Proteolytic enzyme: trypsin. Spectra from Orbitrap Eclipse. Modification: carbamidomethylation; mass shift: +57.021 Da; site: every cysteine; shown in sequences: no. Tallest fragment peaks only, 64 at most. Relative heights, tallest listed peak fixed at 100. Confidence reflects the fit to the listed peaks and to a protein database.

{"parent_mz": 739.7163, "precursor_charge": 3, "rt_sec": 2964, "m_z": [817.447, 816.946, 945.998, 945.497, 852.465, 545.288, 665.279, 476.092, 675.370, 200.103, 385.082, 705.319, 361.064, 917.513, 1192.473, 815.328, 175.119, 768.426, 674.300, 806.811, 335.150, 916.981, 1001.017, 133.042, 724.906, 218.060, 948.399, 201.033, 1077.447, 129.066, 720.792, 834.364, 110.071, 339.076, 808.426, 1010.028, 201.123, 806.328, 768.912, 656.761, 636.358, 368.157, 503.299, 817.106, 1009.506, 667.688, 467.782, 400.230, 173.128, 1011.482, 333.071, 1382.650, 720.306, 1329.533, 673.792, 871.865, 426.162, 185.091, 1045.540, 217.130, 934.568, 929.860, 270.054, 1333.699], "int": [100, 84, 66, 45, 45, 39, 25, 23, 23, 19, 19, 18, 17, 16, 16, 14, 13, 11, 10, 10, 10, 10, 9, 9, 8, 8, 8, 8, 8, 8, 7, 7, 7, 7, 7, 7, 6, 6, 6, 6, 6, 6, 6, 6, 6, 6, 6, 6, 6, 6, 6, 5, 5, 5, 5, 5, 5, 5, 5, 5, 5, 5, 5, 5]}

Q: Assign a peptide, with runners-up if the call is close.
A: GAAQGEAPSVGASEAPALPRPGAR
How sure: 0.99

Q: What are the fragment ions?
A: {"b2": 129.066, "y1": 175.119, "b3": 200.103, "b5-NH3": 368.157, "y4": 400.230, "y9++": 467.782, "y10++": 503.299, "y6-NH3": 636.358, "b8-NH3": 665.279, "y14++": 675.370, "y15++": 724.906, "y16++": 768.426, "y17-NH3++": 808.426, "y17++": 816.946, "y17++ M+1": 817.447, "y18++": 852.465, "y19++": 916.981, "y9": 934.568, "y20++": 945.497, "y20++ M+1": 945.998, "y21-NH3++": 1001.017}

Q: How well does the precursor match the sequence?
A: Error in ppm: -1.2 (calculated m/z 739.7172).